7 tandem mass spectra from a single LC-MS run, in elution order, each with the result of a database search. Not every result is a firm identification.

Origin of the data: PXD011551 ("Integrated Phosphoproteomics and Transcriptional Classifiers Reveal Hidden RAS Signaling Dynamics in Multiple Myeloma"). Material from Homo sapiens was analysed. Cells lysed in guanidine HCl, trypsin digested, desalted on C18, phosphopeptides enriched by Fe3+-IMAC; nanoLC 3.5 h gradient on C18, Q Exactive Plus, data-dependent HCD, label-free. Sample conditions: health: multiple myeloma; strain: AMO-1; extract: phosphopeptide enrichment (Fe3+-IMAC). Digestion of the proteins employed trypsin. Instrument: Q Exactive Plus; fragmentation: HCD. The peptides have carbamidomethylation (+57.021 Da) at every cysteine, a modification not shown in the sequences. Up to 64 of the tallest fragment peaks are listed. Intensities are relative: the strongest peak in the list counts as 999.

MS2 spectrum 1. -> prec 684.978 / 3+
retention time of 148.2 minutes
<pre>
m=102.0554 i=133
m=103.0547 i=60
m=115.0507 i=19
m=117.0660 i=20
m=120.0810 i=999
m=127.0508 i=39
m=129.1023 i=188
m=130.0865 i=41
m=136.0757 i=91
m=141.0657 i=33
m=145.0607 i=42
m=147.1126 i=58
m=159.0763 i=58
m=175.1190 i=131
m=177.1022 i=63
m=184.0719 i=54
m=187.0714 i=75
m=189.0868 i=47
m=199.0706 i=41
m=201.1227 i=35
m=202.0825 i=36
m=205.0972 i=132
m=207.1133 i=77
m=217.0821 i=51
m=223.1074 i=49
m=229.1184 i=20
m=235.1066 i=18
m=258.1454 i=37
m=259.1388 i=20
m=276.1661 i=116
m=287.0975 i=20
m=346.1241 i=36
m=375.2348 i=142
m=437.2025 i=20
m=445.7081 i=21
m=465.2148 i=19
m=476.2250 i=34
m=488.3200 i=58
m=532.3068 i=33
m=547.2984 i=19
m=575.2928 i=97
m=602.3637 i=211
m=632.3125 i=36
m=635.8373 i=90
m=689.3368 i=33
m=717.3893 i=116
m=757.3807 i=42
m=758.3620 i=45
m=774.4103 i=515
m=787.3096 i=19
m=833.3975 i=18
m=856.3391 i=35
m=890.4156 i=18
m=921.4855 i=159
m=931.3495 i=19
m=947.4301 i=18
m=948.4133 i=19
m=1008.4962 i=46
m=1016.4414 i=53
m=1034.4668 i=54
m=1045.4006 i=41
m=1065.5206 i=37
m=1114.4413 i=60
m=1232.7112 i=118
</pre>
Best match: SYRS[Phospho]VGGSGGGSFGDNLVTR, likely; or S[Phospho]YRSVGGSGGGSFGDNLVTR, unlikely
Same sequence; the site is what is uncertain.
What each peak is for the first candidate:
115.0507  internal GG
117.0660  internal GS-CO
120.0810  immonium F
127.0508  internal GS-H2O
136.0757  immonium Y
145.0607  internal GS
175.1190  y1
177.1022  internal FG-CO
184.0719  internal GGS-H2O
201.1227  internal VT
202.0825  internal GGS
205.0972  internal FG
207.1133  internal SF-CO
223.1074  a2
235.1066  internal SF
259.1388  y2-NH3
276.1661  y2
287.0975  internal GDN
375.2348  y3
445.7081  b10-H3PO4²⁺
476.2250  b4-H3PO4
488.3200  y4
575.2928  b5-H3PO4
602.3637  y5
632.3125  b6-H3PO4
689.3368  b7-H3PO4
717.3893  y6
757.3807  y7-NH3
774.4103  y7
787.3096  b7
833.3975  b9-H3PO4
856.3391  b8-H2O
890.4156  b10-H3PO4
921.4855  y8
931.3495  b9
947.4301  b11-H3PO4
1008.4962  y9
1034.4668  b12-H3PO4
1045.4006  b11
1065.5206  y10
1114.4413  b12-H2O

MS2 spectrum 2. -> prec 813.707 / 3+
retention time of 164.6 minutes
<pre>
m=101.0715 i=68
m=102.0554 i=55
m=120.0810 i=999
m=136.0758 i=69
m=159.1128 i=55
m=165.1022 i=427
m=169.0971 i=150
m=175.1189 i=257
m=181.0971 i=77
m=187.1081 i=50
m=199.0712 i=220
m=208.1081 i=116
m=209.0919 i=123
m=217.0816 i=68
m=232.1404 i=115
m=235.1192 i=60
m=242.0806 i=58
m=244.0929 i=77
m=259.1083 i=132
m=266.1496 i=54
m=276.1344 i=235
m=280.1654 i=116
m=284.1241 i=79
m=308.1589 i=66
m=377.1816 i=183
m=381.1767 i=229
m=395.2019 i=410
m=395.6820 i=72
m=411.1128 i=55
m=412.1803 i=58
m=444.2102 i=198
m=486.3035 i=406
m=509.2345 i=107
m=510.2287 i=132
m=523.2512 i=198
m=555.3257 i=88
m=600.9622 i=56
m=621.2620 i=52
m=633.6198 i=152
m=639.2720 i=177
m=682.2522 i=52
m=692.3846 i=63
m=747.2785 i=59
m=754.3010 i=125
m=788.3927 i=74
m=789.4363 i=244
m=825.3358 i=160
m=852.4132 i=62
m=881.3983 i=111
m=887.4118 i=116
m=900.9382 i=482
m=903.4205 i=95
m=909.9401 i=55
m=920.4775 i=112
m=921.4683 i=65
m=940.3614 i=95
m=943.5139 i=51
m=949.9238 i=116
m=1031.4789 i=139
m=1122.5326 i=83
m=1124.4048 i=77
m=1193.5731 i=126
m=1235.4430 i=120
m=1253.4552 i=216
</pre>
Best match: QPVSEPPADQVASDMPHS[Phospho]PTLR, probable
Share of listed intensity explained: 42%
What each peak is:
101.0715  a1
102.0554  immonium E
175.1189  y1
208.1081  b2-H2O
209.0919  b2-NH3
266.1496  internal PPA
284.1241  internal PAD
308.1589  b3-NH3
381.1767  internal PPAD
395.6820  y6²⁺
412.1803  internal PADQ
444.2102  y7²⁺
486.3035  y4
509.2345  internal PPADQ
523.2512  b5-H2O
555.3257  y5-H3PO4
692.3846  y6-H3PO4
788.3927  b8-H2O
789.4363  y7-H3PO4
852.4132  y16-H3PO4²⁺
887.4118  y7
900.9382  y17-H3PO4²⁺
903.4205  b9-H2O
920.4775  y8-H3PO4
949.9238  y17²⁺
1031.4789  b10-H2O
1122.5326  y10-H3PO4
1193.5731  y11-H3PO4

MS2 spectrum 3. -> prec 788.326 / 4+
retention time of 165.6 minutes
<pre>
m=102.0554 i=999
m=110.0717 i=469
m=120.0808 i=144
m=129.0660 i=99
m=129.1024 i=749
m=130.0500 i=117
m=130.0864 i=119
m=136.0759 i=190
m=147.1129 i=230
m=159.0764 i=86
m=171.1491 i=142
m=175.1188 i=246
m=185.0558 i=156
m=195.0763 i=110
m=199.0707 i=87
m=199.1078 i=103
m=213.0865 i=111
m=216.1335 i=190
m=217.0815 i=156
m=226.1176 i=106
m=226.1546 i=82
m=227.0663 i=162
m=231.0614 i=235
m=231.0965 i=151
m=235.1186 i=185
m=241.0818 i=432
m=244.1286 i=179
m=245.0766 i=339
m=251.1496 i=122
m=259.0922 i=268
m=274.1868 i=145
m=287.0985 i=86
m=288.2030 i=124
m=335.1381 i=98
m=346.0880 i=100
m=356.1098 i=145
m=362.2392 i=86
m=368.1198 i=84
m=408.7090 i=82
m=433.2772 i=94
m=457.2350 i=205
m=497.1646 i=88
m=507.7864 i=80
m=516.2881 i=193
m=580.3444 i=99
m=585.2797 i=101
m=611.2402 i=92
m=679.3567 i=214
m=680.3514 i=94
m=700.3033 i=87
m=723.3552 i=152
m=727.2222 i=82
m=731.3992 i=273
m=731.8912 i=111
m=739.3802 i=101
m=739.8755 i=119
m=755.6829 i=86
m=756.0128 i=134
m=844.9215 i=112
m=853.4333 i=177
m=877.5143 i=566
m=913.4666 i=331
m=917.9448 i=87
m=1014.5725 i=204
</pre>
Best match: SGVSS[Phospho]DNEDDDDEEDGNYLHPSLFASKK, possible; or SGVS[Phospho]SDNEDDDDEEDGNYLHPSLFASKK, possible; or S[Phospho]GVSSDNEDDDDEEDGNYLHPSLFASKK, unlikely
Same sequence; the site is what is uncertain.
What each peak is for the first candidate:
102.0554  immonium E
110.0717  immonium H
120.0808  immonium F
129.1024  y1-H2O
130.0864  y1-NH3
136.0759  immonium Y
147.1129  y1
216.1335  a3
226.1176  b3-H2O
244.1286  b3
287.0985  internal DGN
346.0880  internal DDD
362.2392  y3
433.2772  y4
507.7864  y9²⁺
580.3444  y5
727.2222  b7
731.3992  y13²⁺
844.9215  y15-NH3²⁺
853.4333  y15²⁺
877.5143  y8
917.9448  y16²⁺
1014.5725  y9

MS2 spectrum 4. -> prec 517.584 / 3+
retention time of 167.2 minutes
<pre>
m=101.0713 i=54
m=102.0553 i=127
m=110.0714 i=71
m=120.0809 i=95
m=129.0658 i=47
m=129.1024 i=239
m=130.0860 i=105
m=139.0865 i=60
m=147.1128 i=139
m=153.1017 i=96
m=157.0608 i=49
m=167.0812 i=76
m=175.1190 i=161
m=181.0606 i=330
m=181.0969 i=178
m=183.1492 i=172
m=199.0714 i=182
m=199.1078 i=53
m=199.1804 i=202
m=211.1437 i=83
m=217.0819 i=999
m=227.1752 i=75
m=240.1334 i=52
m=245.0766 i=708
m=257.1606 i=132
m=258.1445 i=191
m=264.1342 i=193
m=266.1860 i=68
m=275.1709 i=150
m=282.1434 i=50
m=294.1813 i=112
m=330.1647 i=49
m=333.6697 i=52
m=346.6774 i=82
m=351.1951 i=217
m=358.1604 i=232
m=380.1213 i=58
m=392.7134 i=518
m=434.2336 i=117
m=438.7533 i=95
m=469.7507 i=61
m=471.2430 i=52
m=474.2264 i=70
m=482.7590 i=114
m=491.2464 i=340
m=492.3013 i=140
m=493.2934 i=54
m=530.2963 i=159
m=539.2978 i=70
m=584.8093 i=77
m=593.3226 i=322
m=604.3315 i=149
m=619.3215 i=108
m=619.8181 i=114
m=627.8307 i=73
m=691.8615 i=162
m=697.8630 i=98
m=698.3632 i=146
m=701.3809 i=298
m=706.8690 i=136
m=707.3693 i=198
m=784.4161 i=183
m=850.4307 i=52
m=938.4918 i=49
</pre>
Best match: DEILPTT[Phospho]PISEQK, probable
Share of listed intensity explained: 58%
What each peak is:
101.0713  immonium Q
102.0553  immonium E
129.1024  y1-H2O
130.0860  y1-NH3
147.1128  y1
181.0969  internal PT-H2O
183.1492  internal LP-CO
199.1078  internal PT
199.1804  internal IL-CO
211.1437  internal LP
217.0819  a2
227.1752  internal IL
245.0766  b2
257.1606  y2-H2O
258.1445  y2-NH3
275.1709  y2
330.1647  a3
351.1951  y6²⁺
358.1604  b3
380.1213  internal PTT[Phospho]
392.7134  y7-H3PO4²⁺
471.2430  b4
491.2464  y4
604.3315  y5
701.3809  y6
784.4161  y7-H3PO4

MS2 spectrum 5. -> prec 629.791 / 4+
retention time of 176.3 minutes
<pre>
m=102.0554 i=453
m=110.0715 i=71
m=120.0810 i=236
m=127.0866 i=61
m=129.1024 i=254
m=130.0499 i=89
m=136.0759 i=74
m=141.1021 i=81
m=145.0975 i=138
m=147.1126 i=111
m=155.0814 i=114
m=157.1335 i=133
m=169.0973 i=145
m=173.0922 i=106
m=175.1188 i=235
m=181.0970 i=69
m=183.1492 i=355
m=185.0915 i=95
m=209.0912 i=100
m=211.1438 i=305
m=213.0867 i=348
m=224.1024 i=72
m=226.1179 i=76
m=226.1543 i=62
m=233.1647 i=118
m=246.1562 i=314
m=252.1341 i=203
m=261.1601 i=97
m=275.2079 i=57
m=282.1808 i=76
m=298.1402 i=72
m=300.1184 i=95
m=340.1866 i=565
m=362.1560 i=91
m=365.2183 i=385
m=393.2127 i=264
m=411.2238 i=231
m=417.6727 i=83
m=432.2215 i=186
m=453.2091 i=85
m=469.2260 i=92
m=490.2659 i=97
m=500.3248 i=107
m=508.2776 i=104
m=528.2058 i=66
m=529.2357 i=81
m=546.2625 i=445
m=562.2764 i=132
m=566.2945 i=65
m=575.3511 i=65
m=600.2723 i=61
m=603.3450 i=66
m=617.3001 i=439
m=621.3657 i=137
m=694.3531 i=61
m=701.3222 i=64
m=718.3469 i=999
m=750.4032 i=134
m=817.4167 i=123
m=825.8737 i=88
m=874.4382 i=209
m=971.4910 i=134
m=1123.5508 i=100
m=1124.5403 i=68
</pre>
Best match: EPALPLEPDSGGNTS[Phospho]PGVTANGEAR, possible; or EPALPLEPDS[Phospho]GGNTSPGVTANGEAR, unlikely; or EPALPLEPDSGGNT[Phospho]SPGVTANGEAR, unlikely
Same sequence; the site is what is uncertain.
What each peak is for the first candidate:
102.0554  a1
127.0866  internal PG-CO
141.1021  internal PA-CO
145.0975  internal TA-CO
155.0814  internal PG
169.0973  internal PA
173.0922  internal TA
175.1188  y1
183.1492  internal LP-CO
185.0915  internal PD-CO
209.0912  b2-H2O
211.1438  internal LP
213.0867  internal PD
246.1562  y2
282.1808  internal PAL
298.1402  b3
300.1184  internal PDS
340.1866  internal PLE
393.2127  b4-H2O
411.2238  b4
432.2215  y4
490.2659  b5-H2O
508.2776  b5
528.2058  internal PDSGGN
529.2357  y5-NH3
546.2625  y5
600.2723  y6-NH3
603.3450  b6-H2O
617.3001  y6
621.3657  b6
701.3222  y7-NH3
718.3469  y7
750.4032  b7
817.4167  y8
874.4382  y9
971.4910  y10

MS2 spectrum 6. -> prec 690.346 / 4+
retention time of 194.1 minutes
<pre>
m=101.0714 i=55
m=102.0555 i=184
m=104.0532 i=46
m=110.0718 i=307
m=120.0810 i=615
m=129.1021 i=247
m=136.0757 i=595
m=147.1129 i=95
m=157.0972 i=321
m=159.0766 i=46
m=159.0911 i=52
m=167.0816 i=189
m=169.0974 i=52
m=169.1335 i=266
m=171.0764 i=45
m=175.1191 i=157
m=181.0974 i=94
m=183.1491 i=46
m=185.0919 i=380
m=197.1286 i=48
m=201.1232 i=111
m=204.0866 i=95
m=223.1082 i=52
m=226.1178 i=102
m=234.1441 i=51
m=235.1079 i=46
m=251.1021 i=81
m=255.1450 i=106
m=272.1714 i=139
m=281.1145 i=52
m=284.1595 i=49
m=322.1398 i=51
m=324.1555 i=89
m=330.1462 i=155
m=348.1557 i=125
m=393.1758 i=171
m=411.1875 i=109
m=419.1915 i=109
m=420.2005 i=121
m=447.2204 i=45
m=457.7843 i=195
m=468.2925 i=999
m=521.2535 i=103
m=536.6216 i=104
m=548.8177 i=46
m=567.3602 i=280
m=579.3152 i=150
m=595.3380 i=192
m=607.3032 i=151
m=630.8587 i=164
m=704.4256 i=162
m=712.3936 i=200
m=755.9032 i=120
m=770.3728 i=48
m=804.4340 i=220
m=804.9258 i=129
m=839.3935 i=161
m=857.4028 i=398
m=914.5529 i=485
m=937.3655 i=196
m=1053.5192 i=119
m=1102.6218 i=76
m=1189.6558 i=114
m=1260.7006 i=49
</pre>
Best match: ISYT[Phospho]PPESPVPSYASSTPLHVPVPR, probable; or ISYTPPES[Phospho]PVPSYASSTPLHVPVPR, unlikely
Same sequence; the site is what is uncertain.
Share of listed intensity explained: 75%
What each peak is for the first candidate:
102.0555  immonium E
110.0718  immonium H
136.0757  immonium Y
157.0972  internal SP-CO
159.0766  internal AS
167.0816  internal SP-H2O
169.1335  internal PV-CO
175.1191  y1
185.0919  internal SP
197.1286  internal PV
201.1232  b2
223.1082  internal SY-CO
235.1079  internal YA
251.1021  internal SY
255.1450  y2-NH3
272.1714  y2
284.1595  internal SPV
322.1398  internal SYA
324.1555  internal PPE
330.1462  internal PSY-H2O
348.1557  internal PSY
411.1875  internal PPES
419.1915  internal PSYA
447.2204  b4-H3PO4
457.7843  y8²⁺
468.2925  y4
536.6216  y15³⁺
567.3602  y5
595.3380  y11²⁺
630.8587  y12²⁺
704.4256  y6
712.3936  y13²⁺
755.9032  y14²⁺
770.3728  b7-H3PO4
804.4340  y15²⁺
857.4028  b8-H3PO4
914.5529  y8
937.3655  b8-H2O
1053.5192  b10-H3PO4
1102.6218  y10
1189.6558  y11
1260.7006  y12

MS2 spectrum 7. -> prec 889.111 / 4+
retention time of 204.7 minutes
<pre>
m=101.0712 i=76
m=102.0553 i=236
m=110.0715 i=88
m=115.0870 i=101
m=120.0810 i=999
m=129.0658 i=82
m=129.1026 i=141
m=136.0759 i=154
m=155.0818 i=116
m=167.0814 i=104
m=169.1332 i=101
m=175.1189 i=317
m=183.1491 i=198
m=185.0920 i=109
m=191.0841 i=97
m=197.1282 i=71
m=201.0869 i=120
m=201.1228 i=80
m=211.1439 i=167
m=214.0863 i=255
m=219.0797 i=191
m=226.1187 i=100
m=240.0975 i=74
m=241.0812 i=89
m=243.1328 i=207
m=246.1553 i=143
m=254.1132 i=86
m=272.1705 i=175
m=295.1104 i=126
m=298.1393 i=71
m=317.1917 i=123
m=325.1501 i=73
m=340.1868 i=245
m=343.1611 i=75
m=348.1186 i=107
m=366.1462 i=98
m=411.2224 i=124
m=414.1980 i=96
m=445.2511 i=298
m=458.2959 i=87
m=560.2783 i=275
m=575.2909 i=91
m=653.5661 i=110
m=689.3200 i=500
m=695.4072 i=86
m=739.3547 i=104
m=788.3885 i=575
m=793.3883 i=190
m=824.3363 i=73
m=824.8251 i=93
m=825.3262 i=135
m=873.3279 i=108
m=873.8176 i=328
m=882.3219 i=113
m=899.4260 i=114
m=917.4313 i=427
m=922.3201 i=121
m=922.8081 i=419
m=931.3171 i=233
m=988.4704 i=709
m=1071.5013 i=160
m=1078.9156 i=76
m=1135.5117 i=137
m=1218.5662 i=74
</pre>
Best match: QQFHSKPVDS[Phospho]DS[Phospho]DDDPLEAFM[Oxidation]AEVEDQAAR, possible; or QQFHS[Phospho]KPVDS[Phospho]DSDDDPLEAFM[Oxidation]AEVEDQAAR, unlikely; or QQFHS[Phospho]KPVDSDS[Phospho]DDDPLEAFM[Oxidation]AEVEDQAAR, unlikely
Same sequence; the site is what is uncertain.
What each peak is for the first candidate:
101.0712  a1
102.0553  immonium E
110.0715  immonium H
120.0810  immonium F
169.1332  internal PV-CO
175.1189  y1
183.1491  internal PL-CO
191.0841  internal M[Oxidation]A-CO
197.1282  internal PV
201.0869  internal EA
211.1439  internal PL
219.0797  internal M[Oxidation]A
240.0975  b2-NH3
243.1328  internal LE
246.1553  y2
295.1104  internal FM[Oxidation]
317.1917  y3
340.1868  internal PLE
366.1462  internal AFM[Oxidation]
411.2224  internal PLEA
445.2511  y4
560.2783  y5
653.5661  b16³⁺
689.3200  y6
739.3547  b6-NH3
788.3885  y7
882.3219  b15-H3PO4²⁺
899.4260  y8-H2O
917.4313  y8
922.3201  b15-H2O²⁺
922.8081  b15-NH3²⁺
931.3171  b15²⁺
988.4704  y9
1071.5013  y10-CH4SO
1135.5117  y10
1218.5662  y11-CH4SO